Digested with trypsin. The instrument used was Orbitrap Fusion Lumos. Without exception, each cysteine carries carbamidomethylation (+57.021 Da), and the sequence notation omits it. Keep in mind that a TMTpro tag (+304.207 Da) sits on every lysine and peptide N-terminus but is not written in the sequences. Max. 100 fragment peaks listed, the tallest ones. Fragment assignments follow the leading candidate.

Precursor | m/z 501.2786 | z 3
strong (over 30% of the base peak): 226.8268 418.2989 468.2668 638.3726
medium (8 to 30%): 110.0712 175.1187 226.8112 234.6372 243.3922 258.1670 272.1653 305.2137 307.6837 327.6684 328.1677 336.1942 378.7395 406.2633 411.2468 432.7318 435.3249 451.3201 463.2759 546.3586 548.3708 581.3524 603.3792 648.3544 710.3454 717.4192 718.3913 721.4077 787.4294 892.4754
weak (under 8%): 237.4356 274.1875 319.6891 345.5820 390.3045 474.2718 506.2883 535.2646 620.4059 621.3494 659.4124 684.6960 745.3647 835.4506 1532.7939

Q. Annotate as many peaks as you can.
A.
  175.1187 y1
  274.1875 y2
  411.2468 y3
  468.2668 y4
  234.6372 y4^2
  581.3524 y5
  638.3726 y6
  319.6891 y6^2
  418.2989 b1
  546.3586 b2
  603.3792 b3
  717.4192 b4
  621.3494 y6-17
  721.4077 y7-64
  835.4506 y8-64
  892.4754 y9-64
  390.3045 a1
  110.0712 imm H
  305.2137 whole tag

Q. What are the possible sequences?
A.
#1 LQGNM(ox)GIGHVR, probability 0.99

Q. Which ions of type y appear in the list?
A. y1, y2, y3, y4, y5 and y6.